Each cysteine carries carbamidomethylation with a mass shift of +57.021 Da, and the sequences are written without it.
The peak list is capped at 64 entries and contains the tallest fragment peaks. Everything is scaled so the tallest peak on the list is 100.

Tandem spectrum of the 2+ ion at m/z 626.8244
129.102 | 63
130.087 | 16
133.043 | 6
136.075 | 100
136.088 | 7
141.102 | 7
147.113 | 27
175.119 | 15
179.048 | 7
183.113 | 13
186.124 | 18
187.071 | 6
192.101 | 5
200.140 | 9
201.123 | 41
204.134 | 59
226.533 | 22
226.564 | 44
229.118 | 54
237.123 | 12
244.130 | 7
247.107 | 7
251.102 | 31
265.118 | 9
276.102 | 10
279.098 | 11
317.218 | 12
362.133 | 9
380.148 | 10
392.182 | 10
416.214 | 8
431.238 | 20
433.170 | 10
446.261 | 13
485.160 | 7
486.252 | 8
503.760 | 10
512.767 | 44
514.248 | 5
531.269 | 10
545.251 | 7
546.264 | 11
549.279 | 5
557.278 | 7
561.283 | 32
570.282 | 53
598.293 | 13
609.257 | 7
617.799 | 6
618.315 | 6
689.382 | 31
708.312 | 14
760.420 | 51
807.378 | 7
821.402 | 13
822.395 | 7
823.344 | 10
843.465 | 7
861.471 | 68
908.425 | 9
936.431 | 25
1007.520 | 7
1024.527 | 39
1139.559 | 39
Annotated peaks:
147.11  y1
204.13  y2
317.22  y3
446.26  y4
561.28  y5
689.38  y6
760.42  y7
861.47  y8
431.24  y8²⁺
1024.53  y9
512.77  y9²⁺
1139.56  y10
570.28  y10²⁺
229.12  b2
392.18  b3
936.43  b8
129.10  y1-H2O
130.09  y1-NH3
186.12  y2-H2O
843.47  y8-H2O
503.76  y9-H2O²⁺
201.12  a2
618.32  parent-NH3²⁺
200.14  internal AK
237.12  internal YT-CO
244.13  internal KD
247.11  internal YT-H2O
251.10  internal DY-CO
265.12  internal YT
279.10  internal DY
362.13  internal DYT-H2O
380.15  internal DYT
416.21  internal TAKD
486.25  internal KDEI
136.08  immonium Y
First choice: IDYTAKDEIGK (0.99)
PTMs: none
Elemental formula: C55H89N13O20
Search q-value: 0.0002
Observed mass: 1251.634 Da

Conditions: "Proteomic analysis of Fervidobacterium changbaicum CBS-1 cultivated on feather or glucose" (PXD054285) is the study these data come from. Species sampled: Fervidobacterium changbaicum. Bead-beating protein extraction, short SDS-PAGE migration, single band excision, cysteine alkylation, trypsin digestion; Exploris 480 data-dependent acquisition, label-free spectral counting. Sample conditions: strain: CBS-1; genome: CP026721. Digested with trypsin. Instrument | Orbitrap Exploris 480.